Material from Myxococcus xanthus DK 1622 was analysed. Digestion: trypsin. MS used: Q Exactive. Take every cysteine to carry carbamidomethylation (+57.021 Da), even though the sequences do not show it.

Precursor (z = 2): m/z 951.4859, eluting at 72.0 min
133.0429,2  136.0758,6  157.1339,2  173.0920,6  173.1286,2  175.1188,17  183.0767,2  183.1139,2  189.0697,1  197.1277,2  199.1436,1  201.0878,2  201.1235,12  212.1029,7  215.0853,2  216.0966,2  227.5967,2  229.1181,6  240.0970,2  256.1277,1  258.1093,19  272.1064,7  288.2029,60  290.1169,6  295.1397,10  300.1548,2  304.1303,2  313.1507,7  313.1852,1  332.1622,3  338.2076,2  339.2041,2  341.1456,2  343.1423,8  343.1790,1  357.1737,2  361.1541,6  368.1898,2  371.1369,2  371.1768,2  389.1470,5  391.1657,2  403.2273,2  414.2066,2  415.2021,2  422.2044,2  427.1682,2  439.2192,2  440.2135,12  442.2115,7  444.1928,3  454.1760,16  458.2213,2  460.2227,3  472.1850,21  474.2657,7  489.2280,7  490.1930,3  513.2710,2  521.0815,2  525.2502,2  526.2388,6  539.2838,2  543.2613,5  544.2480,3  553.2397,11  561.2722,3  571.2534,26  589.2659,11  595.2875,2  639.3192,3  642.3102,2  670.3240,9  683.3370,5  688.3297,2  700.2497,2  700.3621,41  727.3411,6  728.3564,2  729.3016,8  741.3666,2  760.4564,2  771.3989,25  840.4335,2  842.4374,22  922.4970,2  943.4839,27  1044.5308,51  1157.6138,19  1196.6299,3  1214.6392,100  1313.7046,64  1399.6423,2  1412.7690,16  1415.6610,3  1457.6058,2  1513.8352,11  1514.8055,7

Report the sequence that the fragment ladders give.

Precursor at m/z 951.4859 and 2+, hence neutral mass 1900.957 Da.

The y series is read from the C-terminus and starts from water plus a proton (19.018):
y1 175.1188: +156.1010 = R
y2 288.2029: +113.0841 = L/I
y3 403.2273: +115.0244 = D
y4 474.2657: +71.0384 = A
y6 700.3621: +226.0964 = a gap that fits E + P (order open)
y7 771.3989: +71.0368 = A
y8 842.4374: +71.0385 = A
y9 943.4839: +101.0465 = T
y10 1044.5308: +101.0469 = T
y11 1157.6138: +113.0830 = L/I
y12 1214.6392: +57.0254 = G
y13 1313.7046: +99.0654 = V
y14 1412.7690: +99.0644 = V
y15 1513.8352: +101.0662 = T
MH+ - last y ion: 388.13 = a gap that this step does not resolve

b series, N-terminal end first, starting from the mass of a proton (1.007):
b2 201.0878: +200.0805 = a gap that fits A + E (order open)
b3 258.1093: +57.0215 = G
b4 389.1470: +131.0377 = M
b5 490.1930: +101.0460 = T
b6 589.2659: +99.0729 = V
b7 688.3297: +99.0638 = V

Result: (200.0805 Da)GMTVVGLTTAA(226.0964 Da)ADLR, incomplete where a mass is shown. I and L are not distinguished.

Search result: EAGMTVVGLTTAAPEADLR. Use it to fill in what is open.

EA weighs 200.080, for the gap of 200.0805.
PE weighs 226.095, for the gap of 226.0964.
Calculated mass 1900.956 Da; observed 1900.957 Da.

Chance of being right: 99%
Assigned peaks: {"a2+": 173.0920, "internal TV-CO": 173.1286, "y1+": 175.1188, "b2-H2O+": 183.0767, "internal TV-H2O": 183.1139, "internal GM": 189.0697, "internal VV": 199.1436, "b2+": 201.0878, "internal TV": 201.1235, "internal DL": 229.1181, "b3-H2O+": 240.0970, "b3+": 258.1093, "internal GMT-H2O": 272.1064, "y2+": 288.2029, "internal GMT": 290.1169, "internal ADL": 300.1548, "internal MTV": 332.1622, "a4+": 361.1541, "b4-H2O+": 371.1369, "b4+": 389.1470, "y3+": 403.2273, "b5-H2O+": 472.1850, "y4+": 474.2657, "b5+": 490.1930, "a6+": 561.2722, "b6-H2O+": 571.2534, "b6+": 589.2659, "b7-H2O+": 670.3240, "y6-NH3+": 683.3370, "b7+": 688.3297, "y6+": 700.3621, "b8-H2O+": 727.3411, "y7+": 771.3989, "b9-H2O+": 840.4335, "y8+": 842.4374, "y9+": 943.4839, "y10+": 1044.5308, "y11+": 1157.6138, "y12-H2O+": 1196.6299, "y12+": 1214.6392, "y13+": 1313.7046, "y14+": 1412.7690, "y15+": 1513.8352}